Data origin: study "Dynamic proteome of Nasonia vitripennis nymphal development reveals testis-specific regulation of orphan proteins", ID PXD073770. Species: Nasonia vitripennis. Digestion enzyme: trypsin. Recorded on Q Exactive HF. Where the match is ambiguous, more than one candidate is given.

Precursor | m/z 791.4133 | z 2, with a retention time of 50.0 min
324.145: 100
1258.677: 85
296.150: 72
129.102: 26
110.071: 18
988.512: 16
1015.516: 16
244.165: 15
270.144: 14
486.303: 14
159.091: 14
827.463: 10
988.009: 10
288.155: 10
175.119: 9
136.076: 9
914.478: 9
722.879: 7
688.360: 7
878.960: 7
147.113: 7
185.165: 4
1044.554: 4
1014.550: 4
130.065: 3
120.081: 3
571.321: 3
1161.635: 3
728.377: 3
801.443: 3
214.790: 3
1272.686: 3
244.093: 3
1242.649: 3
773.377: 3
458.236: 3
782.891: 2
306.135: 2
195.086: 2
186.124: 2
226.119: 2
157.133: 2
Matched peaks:
110.071 → imm. H
120.081 → imm. F
129.102 → y1-H2O
147.113 → y1
159.091 → imm. W
186.124 → internal GK
244.165 → y2
296.150 → a2
306.135 → b2-H2O
324.145 → b2
458.236 → internal PFNV
486.303 → y5
571.321 → internal PFNVI
688.360 → y7
722.879 → y13^2
782.891 → precursor-NH3^2
801.443 → y8
1014.550 → y10
1161.635 → y11
1258.677 → y12
Top hit: HWPFNVISDGGKPK (secure, 99%)
Theoretical neutral mass: 1580.8100 Da
Share of listed intensity explained: 73%
Bonds covered: 9 of 13
Taxon: Nasonia vitripennis
Observed mass: 1580.812 Da
Residues whose order the peaks leave open: N5-V6, S8-D9, G10-K12